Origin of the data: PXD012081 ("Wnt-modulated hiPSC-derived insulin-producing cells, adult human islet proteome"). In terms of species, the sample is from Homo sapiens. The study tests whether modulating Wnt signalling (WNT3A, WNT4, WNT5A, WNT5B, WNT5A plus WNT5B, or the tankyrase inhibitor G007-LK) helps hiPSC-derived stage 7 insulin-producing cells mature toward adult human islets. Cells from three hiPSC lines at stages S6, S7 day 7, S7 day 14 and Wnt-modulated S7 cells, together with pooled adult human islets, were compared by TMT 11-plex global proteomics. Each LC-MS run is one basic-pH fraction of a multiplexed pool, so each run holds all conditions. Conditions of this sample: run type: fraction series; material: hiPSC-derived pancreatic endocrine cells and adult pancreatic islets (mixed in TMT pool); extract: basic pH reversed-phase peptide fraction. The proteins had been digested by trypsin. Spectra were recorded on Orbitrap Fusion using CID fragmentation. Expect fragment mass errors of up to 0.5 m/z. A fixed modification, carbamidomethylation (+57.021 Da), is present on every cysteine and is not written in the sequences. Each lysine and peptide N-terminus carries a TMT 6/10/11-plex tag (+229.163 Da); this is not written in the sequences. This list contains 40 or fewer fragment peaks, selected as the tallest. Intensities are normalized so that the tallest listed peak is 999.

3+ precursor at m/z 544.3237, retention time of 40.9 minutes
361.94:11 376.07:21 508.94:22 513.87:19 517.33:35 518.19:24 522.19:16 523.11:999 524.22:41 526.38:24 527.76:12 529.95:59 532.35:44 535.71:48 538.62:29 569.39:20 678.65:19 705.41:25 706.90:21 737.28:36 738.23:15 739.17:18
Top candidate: KYPNM(ox)FK [leaning, 80%]
Peak annotations: {"y6++ or y2": 523.11}